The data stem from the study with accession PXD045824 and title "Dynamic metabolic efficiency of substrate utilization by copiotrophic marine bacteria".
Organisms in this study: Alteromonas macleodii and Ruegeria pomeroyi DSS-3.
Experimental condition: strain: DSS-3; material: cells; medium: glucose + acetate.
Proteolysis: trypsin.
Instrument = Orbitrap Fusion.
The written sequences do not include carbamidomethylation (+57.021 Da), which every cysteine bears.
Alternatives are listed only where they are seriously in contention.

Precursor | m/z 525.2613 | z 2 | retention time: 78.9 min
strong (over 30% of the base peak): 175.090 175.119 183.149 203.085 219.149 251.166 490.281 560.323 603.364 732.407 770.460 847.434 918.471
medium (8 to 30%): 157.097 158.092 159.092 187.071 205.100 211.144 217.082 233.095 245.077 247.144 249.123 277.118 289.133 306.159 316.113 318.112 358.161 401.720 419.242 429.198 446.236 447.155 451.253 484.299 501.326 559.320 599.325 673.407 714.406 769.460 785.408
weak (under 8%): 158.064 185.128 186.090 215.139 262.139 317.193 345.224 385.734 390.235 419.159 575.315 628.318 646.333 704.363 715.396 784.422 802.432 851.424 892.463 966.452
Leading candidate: MADEIALMR
Confidence in the match: 0.99
Molecular formula: C43H76N12O14S2 | Calculated mass: 1048.5045 Da | Error: +3.3 ppm | Protein match: Iron ABC transporter, ATP-binding protein, putative (SPO2689, Q5LQ07) | Protein positions: 207-215 | Order taken from the database: none
Labelled peaks:
847.434,y(7)
175.090,a(2)
490.281,y(4)
175.119,y(1)
918.471,y(8)
603.364,y(5)
732.407,y(6)
203.085,b(2)
318.112,b(3)
245.077,internal-DE
419.242,y(3)
289.133,y(2)-NH3
316.113,internal-ADE
429.198,internal-ADEI
306.159,y(2)
358.161,internal-DEI
158.092,y(1)-NH3
187.071,internal-AD
447.155,b(4)
217.082,internal-DE-CO
185.128,internal-IA
419.159,a(4)
Probably mixed in: FVTMEDFENAKDK/3 at m/z 525.24, with b(2) 247.144, y(2) 262.139, y(3) 390.235, y(5) 575.315, y(7) 851.424, y(8) 966.452